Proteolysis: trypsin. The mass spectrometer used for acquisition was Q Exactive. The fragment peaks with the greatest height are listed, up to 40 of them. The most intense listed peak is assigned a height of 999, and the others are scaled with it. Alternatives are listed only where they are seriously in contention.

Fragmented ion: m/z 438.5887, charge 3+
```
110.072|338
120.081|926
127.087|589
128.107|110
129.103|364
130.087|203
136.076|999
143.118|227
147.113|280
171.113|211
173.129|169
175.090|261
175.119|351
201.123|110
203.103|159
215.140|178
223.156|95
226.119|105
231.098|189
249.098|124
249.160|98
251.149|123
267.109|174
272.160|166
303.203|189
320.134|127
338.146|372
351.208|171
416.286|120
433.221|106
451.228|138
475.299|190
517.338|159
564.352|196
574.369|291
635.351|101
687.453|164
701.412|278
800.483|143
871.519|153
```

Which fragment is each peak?
175.12 is y1 +R, 564.35 is y4 +LYI, 701.41 is y5 +H, 351.21 is y5(2+), 800.48 is y6 +V, 871.52 is y7 +A, 201.12 is b2 +VT, 173.13 is a2, 110.07 is Imm-H, 136.08 is Imm-Y

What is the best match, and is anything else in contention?
* VTELAVHLYIR [0.99]